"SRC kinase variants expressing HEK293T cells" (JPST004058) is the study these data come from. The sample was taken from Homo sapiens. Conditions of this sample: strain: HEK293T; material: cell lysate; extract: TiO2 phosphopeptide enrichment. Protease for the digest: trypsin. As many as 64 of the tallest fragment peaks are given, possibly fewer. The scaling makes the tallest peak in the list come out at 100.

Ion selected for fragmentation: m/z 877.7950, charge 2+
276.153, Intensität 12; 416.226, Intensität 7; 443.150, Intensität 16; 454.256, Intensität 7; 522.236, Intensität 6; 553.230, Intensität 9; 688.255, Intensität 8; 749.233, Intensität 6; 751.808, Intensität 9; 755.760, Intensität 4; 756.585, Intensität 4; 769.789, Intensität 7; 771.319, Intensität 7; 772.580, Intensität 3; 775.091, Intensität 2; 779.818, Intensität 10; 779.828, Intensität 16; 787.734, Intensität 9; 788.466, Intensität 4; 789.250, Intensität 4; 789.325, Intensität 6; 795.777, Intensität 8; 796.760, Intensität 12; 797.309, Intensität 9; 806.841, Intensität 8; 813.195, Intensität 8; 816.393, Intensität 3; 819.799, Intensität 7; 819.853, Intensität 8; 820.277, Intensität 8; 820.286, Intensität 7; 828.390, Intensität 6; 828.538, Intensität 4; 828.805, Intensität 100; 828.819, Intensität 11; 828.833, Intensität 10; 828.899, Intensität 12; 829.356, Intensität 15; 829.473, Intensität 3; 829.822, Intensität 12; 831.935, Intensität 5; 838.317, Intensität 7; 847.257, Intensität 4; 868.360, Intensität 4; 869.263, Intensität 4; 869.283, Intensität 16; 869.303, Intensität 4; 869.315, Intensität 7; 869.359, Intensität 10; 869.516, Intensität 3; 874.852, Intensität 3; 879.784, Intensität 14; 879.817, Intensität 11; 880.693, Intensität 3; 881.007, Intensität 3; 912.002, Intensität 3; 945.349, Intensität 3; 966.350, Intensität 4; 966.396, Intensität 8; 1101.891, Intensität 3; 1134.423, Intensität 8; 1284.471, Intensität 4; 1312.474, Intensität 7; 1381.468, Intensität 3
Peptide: DEENGEDRDT[Phospho]AS[Phospho]EK
Probability correct: 99%
Could also be: -
PTMs: phosphorylation on T10 and phosphorylation on S12; Calculated monoisotopic mass: 1753.5717 Da; Error: +2.1 ppm; Share of listed intensity explained: 32%; Backbone bonds with an ion: 7 of 13; Source protein: WD repeat-containing protein 43 (WDR43, Q15061); Protein's organism: Homo sapiens; Neutral mass: 1753.575 Da; Order taken from the database: N4-D7, D9-A11, E13-K14
Ion assignments:
y2: 276.153
y3: 443.150
y12^2: 755.760
b7: 789.250
y13^2: 820.277
prec-H3PO4^2: 828.805
y7-H3PO4: 868.360
prec-NH3^2: 869.283
b8: 945.349
y7: 966.350
y11: 1381.468